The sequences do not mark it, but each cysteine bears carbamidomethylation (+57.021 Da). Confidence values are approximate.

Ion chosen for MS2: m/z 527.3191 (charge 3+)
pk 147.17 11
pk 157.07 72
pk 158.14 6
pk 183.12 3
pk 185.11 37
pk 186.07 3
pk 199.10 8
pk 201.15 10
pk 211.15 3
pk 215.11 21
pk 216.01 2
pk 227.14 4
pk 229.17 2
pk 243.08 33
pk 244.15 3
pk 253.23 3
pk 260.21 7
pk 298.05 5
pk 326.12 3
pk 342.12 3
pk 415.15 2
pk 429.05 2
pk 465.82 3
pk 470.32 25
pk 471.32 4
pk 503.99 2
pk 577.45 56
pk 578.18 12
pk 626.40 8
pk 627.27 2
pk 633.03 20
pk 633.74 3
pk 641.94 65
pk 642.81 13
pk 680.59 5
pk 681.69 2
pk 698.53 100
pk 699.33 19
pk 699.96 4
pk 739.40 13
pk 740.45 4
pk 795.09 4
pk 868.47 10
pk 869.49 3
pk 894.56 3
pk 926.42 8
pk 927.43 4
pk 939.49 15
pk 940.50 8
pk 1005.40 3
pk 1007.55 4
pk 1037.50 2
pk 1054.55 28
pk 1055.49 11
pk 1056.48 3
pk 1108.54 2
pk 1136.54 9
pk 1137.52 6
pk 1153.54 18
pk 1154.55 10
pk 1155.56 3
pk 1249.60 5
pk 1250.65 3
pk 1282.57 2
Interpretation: ALLEVDAELRPILK
Posterior probability: 0.99
PTMs: none | Chemical formula: C72H126N18O21 | Precursor mass error: +0.6 ppm | Backbone bonds with an ion: 10 of 13 | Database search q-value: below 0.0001 | Stretches of unproven order: A1-L2, R10-I12
Assignments: 147.17 -> y1+, 260.21 -> y2+, 626.40 -> y5+, 739.40 -> y6+, 868.47 -> y7+, 939.49 -> y8+, 1054.55 -> y9+, 1153.54 -> y10+, 577.45 -> y10++, 1282.57 -> y11+, 641.94 -> y11++, 698.53 -> y12++, 185.11 -> b2+, 298.05 -> b3+, 243.08 -> y2-NH3+, 1037.50 -> y9-NH3+, 1136.54 -> y10-NH3+, 633.03 -> y11-H2O++, 157.07 -> a2+, 926.42 -> a9+, 470.32 -> y4+ or y8++, 627.27 -> y5+ iso1, 740.45 -> y6+ iso1, 869.49 -> y7+ iso1, 940.50 -> y8+ iso1, 1055.49 -> y9+ iso1, 1137.52 -> y10-NH3+ iso1, 1154.55 -> y10+ iso1

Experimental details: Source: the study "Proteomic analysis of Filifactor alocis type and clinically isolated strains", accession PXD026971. Species of origin: Filifactor alocis. The sample: material: cells; medium: fastidious anaerobe agar; time: 3 days; extract: tryptic digest (PreOmics iST). Peptides were generated by digestion with trypsin. Peptides were fragmented with HCD and the spectra were recorded on Orbitrap Fusion. Fragments were measured at unit resolution, so match them within 0.5 m/z.